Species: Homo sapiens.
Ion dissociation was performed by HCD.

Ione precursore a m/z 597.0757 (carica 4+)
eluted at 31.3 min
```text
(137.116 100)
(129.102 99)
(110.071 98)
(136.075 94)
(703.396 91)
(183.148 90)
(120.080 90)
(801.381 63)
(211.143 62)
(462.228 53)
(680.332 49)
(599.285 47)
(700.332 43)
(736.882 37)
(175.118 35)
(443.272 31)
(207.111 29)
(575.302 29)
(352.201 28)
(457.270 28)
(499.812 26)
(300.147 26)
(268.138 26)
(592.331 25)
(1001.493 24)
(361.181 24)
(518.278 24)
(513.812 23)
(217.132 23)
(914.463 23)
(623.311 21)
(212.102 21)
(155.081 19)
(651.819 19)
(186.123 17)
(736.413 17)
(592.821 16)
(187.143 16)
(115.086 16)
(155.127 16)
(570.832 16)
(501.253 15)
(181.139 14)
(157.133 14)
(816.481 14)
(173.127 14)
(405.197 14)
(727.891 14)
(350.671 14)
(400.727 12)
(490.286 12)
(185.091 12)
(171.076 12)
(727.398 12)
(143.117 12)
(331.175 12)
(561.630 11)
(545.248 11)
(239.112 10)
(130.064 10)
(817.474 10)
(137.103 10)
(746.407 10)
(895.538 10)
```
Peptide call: [Gln->pyro-Glu]-QRHIGKPLLGGPFSLTTHTGER
P(correct): 99%
Mods: cyclisation to pyroglutamate on the N-terminus
Elemental formula: C106H169N33O30
Precursor error: +1.0 ppm
Share of listed intensity explained: 65%
Source protein: Protein SCO1 homolog, mitochondrial (SCO1, O75880)
Position in protein: 128-149
Precursor neutral mass: 2384.274 Da
Fragment annotation:
```text
(137.116 100) [unassigned]
(129.102 99) [unassigned]
(110.071 98) [imm H]
(136.075 94) [unassigned]
(703.396 91) [b6]
(183.148 90) [internal PL-CO]
(120.080 90) [imm F]
(801.381 63) [y7]
(211.143 62) [internal PL]
(462.228 53) [y4]
(680.332 49) [y13++]
(599.285 47) [y5]
(700.332 43) [y6]
(736.882 37) [unassigned]
(175.118 35) [y1]
(443.272 31) [unassigned]
(207.111 29) [unassigned]
(575.302 29) [b5]
(352.201 28) [b6++]
(457.270 28) [b8++]
(499.812 26) [unassigned]
(300.147 26) [y5++]
(268.138 26) [b2]
(592.331 25) [unassigned]
(1001.493 24) [y9]
(361.181 24) [y3]
(518.278 24) [b4]
(513.812 23) [b9++]
(217.132 23) [unassigned]
(914.463 23) [y8]
(623.311 21) [y11++]
(212.102 21) [internal GGP]
(155.081 19) [internal GP]
(651.819 19) [y12++]
(186.123 17) [internal GK]
(736.413 17) [b14++]
(592.821 16) [precursor-NH3++++]
(187.143 16) [unassigned]
(115.086 16) [unassigned]
(155.127 16) [unassigned]
(570.832 16) [b11++]
(501.253 15) [y9++]
(181.139 14) [unassigned]
(157.133 14) [unassigned]
(816.481 14) [unassigned]
(173.127 14) [unassigned]
(405.197 14) [b3]
(727.891 14) [b14-NH3++]
(350.671 14) [y6++]
(400.727 12) [b7++]
(490.286 12) [a4]
(185.091 12) [unassigned]
(171.076 12) [unassigned]
(727.398 12) [b14-H2O++]
(143.117 12) [unassigned]
(331.175 12) [unassigned]
(561.630 11) [y16+++]
(545.248 11) [unassigned]
(239.112 10) [internal TH]
(130.064 10) [unassigned]
(817.474 10) [unassigned]
(137.103 10) [unassigned]
(746.407 10) [unassigned]
(895.538 10) [unassigned]
```